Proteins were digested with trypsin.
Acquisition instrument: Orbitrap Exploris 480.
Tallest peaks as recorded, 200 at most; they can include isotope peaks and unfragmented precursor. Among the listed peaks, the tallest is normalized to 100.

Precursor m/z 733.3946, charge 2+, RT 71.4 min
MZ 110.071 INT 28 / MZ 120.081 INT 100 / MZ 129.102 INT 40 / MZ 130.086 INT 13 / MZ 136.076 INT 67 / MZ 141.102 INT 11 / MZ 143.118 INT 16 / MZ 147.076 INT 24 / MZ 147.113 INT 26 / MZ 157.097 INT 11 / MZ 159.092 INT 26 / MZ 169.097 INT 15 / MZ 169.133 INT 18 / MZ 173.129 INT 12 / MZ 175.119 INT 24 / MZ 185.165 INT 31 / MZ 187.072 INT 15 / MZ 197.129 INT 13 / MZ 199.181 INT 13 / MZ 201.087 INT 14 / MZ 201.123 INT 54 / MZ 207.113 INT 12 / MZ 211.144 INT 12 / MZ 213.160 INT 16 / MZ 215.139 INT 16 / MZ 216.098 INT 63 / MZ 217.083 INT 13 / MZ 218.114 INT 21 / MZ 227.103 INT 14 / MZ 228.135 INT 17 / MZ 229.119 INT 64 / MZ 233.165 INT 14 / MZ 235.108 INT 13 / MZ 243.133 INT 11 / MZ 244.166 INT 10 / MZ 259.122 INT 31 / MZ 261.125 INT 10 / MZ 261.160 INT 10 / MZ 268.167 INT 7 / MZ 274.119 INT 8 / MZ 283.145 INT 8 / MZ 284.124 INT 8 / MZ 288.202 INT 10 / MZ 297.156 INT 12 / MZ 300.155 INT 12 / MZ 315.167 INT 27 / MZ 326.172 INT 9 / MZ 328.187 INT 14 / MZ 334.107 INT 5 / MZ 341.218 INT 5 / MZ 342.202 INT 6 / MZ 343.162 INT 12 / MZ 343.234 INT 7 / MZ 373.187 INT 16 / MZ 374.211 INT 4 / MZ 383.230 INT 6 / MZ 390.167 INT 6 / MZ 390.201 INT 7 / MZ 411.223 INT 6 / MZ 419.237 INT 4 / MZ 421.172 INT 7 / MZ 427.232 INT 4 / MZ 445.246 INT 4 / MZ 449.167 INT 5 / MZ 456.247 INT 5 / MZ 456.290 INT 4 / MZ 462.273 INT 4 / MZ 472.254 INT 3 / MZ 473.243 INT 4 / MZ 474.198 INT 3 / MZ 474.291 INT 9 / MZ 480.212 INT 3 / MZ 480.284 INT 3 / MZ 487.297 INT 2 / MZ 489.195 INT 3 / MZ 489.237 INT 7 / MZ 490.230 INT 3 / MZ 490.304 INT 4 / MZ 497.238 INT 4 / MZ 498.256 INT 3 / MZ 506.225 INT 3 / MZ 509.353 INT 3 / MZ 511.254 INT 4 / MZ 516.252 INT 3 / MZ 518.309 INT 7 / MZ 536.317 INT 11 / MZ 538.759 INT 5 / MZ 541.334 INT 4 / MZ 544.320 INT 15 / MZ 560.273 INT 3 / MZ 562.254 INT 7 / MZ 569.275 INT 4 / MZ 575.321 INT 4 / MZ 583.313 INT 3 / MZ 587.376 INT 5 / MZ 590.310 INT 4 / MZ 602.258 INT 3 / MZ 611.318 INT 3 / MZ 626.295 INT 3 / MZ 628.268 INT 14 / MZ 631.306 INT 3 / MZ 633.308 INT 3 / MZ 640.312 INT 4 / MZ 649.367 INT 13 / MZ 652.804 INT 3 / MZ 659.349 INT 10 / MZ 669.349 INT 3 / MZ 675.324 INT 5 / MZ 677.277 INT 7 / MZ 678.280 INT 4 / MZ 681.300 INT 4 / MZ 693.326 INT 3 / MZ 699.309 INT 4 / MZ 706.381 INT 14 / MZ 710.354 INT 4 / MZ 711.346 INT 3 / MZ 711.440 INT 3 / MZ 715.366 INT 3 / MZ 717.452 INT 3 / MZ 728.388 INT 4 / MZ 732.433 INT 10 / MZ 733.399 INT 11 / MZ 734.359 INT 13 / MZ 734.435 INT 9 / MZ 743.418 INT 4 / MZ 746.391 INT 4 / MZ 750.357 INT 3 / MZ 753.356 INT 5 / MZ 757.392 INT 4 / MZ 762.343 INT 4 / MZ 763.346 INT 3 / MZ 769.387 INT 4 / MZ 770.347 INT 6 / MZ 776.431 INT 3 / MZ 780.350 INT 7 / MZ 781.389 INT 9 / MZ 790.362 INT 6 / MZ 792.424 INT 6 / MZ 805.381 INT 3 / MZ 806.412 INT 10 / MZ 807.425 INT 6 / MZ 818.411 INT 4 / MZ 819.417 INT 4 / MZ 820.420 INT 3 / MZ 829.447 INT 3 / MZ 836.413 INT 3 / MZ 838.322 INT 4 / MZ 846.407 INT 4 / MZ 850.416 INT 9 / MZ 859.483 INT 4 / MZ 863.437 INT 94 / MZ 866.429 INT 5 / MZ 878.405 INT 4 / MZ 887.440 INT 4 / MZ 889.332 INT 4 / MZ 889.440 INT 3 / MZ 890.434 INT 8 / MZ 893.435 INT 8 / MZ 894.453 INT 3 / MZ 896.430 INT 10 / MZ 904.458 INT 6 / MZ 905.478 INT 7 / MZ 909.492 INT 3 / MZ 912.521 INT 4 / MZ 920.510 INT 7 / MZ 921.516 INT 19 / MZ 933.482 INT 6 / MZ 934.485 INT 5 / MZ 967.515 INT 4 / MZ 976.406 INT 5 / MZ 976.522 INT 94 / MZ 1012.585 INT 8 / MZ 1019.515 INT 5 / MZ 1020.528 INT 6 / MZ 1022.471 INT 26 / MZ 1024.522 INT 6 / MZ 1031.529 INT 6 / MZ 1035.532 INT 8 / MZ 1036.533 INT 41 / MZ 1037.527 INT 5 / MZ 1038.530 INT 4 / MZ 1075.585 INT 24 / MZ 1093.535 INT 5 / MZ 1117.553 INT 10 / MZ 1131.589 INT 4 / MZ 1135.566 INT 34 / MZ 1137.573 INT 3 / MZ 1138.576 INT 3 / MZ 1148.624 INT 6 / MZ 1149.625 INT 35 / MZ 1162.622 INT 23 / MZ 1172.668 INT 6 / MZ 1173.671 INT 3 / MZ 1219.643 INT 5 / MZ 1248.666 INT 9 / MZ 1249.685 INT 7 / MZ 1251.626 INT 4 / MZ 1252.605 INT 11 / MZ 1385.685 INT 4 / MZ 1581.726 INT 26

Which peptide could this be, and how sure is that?
VGFSVIGFDINAAR
How sure: firm, 99%
Next best: nothing close

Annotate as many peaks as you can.
120.08 immonium F; 976.52 y9; 863.44 y8; 129.10 a2; 1075.59 y10; 175.12 y1; 1162.62 y11; 373.19 b4-H2O; 544.32 y5; 343.16 int. DIN; 157.10 b2; 806.41 y7; 659.35 y6; 904.46 b9-H2O; 846.41 y8-NH3; 1131.59 b11-H2O; 472.25 b5-H2O; 490.23 int. FDIN
Looks chimeric with: TNVIDGFEIDLVK, charge 2, m/z 731.89; its peaks: 147.11 y1; 216.10 b2; 315.17 b3; 474.29 y4; 587.38 y5; 920.51 y8; 1035.53 y9; 1148.62 y10